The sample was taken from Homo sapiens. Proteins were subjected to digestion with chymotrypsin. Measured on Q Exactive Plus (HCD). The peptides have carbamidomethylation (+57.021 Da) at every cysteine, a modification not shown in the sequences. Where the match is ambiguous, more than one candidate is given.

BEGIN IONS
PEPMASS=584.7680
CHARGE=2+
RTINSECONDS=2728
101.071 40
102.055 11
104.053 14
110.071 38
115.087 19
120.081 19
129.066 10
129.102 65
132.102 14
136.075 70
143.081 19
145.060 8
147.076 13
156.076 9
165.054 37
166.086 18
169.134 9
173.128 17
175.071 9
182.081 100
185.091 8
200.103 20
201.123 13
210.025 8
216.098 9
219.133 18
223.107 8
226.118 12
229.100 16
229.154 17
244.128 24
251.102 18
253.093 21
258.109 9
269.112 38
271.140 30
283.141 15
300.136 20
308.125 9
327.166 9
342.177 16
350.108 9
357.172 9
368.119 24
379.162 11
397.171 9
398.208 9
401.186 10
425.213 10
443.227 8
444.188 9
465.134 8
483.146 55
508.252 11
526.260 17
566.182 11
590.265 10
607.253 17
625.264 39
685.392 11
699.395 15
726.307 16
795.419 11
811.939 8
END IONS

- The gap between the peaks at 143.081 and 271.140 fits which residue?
  Observed 128.059, residue mass 128.059, matched to glutamine (Q).

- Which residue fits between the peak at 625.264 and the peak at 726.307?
  The distance between the peaks is 101.043, which fits the residue mass of threonine (T), 101.048.

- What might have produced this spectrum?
  1. AAQATTPMAGSY (0.99)

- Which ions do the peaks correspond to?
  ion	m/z
y1	182.081
Y immonium	136.075
Q immonium	101.071
y6	625.264
y2	269.112
b3	271.140
internal PMA	300.136
b2	143.081
a2	115.087
y2-H2O	251.102
b6-H2O	526.260
y6-H2O	607.253
b4	342.177
y7	726.307
M immonium	104.053
y4-H2O	379.162
internal TPMA	401.186
b5-H2O	425.213
y3-H2O	308.125
internal PMAGS	444.188
y4	397.171
internal AGS	216.098
b5	443.227

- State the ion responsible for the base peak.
  At m/z 182.081: y1, corresponding to the last residue (Y), charge 1+.

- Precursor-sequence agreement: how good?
  That is an error of -1.3 ppm, since the calculated m/z is 584.7688.